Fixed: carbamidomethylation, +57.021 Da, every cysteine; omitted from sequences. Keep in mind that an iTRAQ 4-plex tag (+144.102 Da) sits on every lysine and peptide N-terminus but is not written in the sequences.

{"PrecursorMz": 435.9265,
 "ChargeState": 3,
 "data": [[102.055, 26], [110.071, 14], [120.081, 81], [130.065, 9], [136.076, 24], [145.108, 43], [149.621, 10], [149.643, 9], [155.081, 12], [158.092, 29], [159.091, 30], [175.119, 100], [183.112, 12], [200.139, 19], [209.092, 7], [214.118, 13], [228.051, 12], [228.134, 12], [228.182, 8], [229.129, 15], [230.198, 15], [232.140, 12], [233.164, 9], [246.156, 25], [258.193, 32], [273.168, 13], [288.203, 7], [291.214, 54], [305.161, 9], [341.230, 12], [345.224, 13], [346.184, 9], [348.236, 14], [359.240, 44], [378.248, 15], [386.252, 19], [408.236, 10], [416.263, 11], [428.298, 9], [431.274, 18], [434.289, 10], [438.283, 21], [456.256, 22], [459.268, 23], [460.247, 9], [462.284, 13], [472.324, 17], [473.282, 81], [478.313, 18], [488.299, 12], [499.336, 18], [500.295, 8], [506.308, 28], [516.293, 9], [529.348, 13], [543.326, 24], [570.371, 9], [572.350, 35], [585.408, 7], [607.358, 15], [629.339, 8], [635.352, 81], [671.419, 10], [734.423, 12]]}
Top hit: LTFEVVNLAR
Match probability: 99%
Modified residues: only the fixed ones | Calculated mass: 1304.7574 Da | Bond coverage: 8 of 9 | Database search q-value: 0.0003 | Protein match: Inositol 1,4,5-trisphosphate-gated calcium channel ITPR1 (Itpr1, P11881) | Organism: Mus musculus
Assignments: 102.055 is E immonium, 120.081 is F immonium, 145.108 is cleaved tag, 158.092 is y1-NH3, 175.119 is y1, 200.139 is NL-CO internal, 214.118 is VN internal, 228.134 is NL internal, 229.129 is y2-NH3, 230.198 is a1, 246.156 is y2, 258.193 is b1, 341.230 is b2-H2O, 359.240 is b2, 456.256 is y4-NH3, 473.282 is y4, 478.313 is a3, 488.299 is b3-H2O, 506.308 is b3, 572.350 is y5, 607.358 is a4, 635.352 is b4, 671.419 is y6, 734.423 is b5

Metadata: The sample originates from Mus musculus. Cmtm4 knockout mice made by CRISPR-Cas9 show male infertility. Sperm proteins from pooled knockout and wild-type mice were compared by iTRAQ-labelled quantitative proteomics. Conditions of this sample: material: sperm; itraq mix: Cmtm4 knockout and wild type. The protein sample was treated with trypsin for digestion. Acquisition was done on Q Exactive.